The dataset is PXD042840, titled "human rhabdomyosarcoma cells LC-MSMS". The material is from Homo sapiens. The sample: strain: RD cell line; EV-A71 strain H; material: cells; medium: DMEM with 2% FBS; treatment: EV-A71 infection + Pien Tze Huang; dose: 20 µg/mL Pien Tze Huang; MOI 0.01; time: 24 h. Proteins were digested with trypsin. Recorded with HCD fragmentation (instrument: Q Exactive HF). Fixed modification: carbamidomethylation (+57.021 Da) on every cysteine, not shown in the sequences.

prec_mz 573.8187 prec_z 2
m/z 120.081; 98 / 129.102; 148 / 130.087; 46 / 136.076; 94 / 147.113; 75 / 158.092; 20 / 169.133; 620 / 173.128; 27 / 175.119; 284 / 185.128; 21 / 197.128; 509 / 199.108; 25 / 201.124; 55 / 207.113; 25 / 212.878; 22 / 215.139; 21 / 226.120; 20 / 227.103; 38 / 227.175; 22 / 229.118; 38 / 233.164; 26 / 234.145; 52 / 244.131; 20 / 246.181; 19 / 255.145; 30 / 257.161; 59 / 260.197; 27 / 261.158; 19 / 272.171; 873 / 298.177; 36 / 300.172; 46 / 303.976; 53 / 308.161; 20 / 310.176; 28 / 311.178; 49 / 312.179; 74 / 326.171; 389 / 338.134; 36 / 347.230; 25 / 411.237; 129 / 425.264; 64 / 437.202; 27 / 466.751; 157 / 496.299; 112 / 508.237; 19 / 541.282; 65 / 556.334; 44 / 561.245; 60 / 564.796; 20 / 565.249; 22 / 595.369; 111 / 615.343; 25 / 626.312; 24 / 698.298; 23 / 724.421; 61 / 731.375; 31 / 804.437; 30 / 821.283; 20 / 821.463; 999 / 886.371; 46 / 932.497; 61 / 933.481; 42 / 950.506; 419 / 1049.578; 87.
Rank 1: PVEPEVAIHR
Assignment confidence: firm, 99%
Modifications: none
Theoretical neutral mass: 1145.6193 Da
Precursor mass error: +3.1 ppm
Matched intensity: 65%
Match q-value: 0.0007
From protein: Small ribosomal subunit protein uS10 (RPS20, P60866)
Location: 10-19
Organism: Homo sapiens
Precursor neutral mass: 1145.623 Da
Specificity: one end was not made by the enzyme
Order not fixed by the main ion series: none
Peak labels: 158.092 (y1-NH3), 169.133 (a2), 175.119 (y1), 185.128 (internal-AI), 197.128 (b2), 199.108 (internal-EP-CO), 201.124 (internal-VE-CO), 227.103 (internal-EP), 229.118 (internal-VE), 298.177 (a3), 308.161 (b3-H2O), 312.179 (y2), 326.171 (b3), 411.237 (y7^2+), 425.264 (y3), 466.751 (y8-H2O^2+), 496.299 (y4), 595.369 (y5), 724.421 (y6), 804.437 (y7-NH3), 821.463 (y7), 932.497 (y8-H2O), 933.481 (y8-NH3), 950.506 (y8), 1049.578 (y9)